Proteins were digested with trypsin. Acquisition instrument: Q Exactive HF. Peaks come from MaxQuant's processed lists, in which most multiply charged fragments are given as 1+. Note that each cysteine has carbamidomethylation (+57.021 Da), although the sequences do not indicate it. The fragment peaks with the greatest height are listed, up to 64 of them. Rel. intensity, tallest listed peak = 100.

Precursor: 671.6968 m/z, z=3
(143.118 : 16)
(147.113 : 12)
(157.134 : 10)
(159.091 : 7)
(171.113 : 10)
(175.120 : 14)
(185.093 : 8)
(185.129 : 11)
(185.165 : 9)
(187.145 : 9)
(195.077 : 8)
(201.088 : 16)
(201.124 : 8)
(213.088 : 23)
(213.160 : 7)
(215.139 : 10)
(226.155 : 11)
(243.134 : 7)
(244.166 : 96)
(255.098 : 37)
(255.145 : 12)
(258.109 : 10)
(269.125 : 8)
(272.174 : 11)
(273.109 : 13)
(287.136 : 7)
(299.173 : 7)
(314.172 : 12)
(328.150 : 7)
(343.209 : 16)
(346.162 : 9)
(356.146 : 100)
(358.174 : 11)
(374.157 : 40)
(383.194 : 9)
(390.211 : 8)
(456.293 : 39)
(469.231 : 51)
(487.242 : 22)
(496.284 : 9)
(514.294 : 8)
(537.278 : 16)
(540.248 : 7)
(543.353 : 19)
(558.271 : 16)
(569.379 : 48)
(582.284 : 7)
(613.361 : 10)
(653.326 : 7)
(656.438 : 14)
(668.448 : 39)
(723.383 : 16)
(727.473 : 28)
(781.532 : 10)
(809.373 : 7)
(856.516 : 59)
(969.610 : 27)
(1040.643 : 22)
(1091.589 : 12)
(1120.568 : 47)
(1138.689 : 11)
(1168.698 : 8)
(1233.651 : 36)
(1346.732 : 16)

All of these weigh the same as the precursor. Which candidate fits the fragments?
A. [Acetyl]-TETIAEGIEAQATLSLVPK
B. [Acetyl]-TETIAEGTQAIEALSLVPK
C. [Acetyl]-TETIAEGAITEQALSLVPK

B

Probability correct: 0.99
Peak identities: 147.113 y1, 157.134 int IA-CO, 185.129 int IA, 185.165 int LV-CO, 187.145 int TI-CO, 201.088 int AE, 201.124 int LS, 213.160 int LV, 215.139 int TI, 226.155 y2-H2O, 243.134 int IE, 244.166 y2, 255.098 b2-H2O, 258.109 int AEG, 269.125 int GTQ-H2O, 273.109 b2, 287.136 int GTQ, 314.172 int IAE, 346.162 a3, 356.146 b3-H2O, 358.174 int GTQA, 374.157 b3, 469.231 b4-H2O, 487.242 b4, 543.353 y5, 656.438 y6, 727.473 y7, 856.516 y8, 969.610 y9, 1040.643 y10, 1168.698 y11